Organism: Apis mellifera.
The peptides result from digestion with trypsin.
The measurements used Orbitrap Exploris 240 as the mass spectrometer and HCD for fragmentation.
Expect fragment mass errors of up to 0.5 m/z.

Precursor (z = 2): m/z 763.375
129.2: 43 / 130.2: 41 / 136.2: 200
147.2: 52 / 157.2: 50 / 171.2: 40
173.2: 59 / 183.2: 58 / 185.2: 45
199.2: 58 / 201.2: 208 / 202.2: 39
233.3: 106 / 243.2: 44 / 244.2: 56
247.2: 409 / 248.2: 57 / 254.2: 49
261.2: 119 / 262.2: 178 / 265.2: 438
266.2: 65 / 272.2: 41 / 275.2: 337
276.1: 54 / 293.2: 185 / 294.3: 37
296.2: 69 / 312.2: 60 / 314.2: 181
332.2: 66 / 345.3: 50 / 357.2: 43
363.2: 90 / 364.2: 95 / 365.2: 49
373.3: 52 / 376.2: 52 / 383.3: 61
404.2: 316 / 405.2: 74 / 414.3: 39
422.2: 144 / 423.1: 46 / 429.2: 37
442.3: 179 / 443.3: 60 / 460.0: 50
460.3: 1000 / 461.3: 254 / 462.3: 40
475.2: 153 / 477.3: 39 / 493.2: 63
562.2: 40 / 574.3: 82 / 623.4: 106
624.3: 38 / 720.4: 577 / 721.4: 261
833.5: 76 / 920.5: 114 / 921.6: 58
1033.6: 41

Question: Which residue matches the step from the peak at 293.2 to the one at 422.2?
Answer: Gap of 129.0 observed, consistent with residue mass 129.0 for glutamate (E).

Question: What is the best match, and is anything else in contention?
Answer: EYEAISIPYPTDK [0.99]

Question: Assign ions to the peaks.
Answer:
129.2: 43 y1-H2O / 130.2: 41 ? / 136.2: 200 immonium Y
147.2: 52 y1 / 157.2: 50 ? / 171.2: 40 ?
173.2: 59 ? / 183.2: 58 ? / 185.2: 45 ?
199.2: 58 ? / 201.2: 208 ? / 202.2: 39 ?
233.3: 106 ? / 243.2: 44 ? / 244.2: 56 y2-H2O
247.2: 409 ? / 248.2: 57 ? / 254.2: 49 ?
261.2: 119 ? / 262.2: 178 y2 / 265.2: 438 a2
266.2: 65 ? / 272.2: 41 ? / 275.2: 337 b2-H2O
276.1: 54 ? / 293.2: 185 b2 / 294.3: 37 ?
296.2: 69 ? / 312.2: 60 ? / 314.2: 181 ?
332.2: 66 ? / 345.3: 50 y3-H2O / 357.2: 43 ?
363.2: 90 y3 / 364.2: 95 ? / 365.2: 49 ?
373.3: 52 ? / 376.2: 52 ? / 383.3: 61 ?
404.2: 316 b3-H2O / 405.2: 74 ? / 414.3: 39 ?
422.2: 144 b3 / 423.1: 46 b3 iso1 / 429.2: 37 ?
442.3: 179 y4-H2O / 443.3: 60 ? / 460.0: 50 ?
460.3: 1000 y4 / 461.3: 254 y4 iso1 / 462.3: 40 ?
475.2: 153 b4-H2O / 477.3: 39 ? / 493.2: 63 b4
562.2: 40 ? / 574.3: 82 ? / 623.4: 106 y5
624.3: 38 y5 iso1 / 720.4: 577 y6 / 721.4: 261 y6 iso1
833.5: 76 y7 / 920.5: 114 y8 / 921.6: 58 y8 iso1
1033.6: 41 y9

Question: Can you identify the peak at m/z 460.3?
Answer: That's y4 at m/z 460.3, in other words the last 4 residues (PTDK), charge 1+.

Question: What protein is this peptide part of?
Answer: ATP synthase subunit d, mitochondrial (LOC410557, A0A7M7GTN2), residues 71 to 83.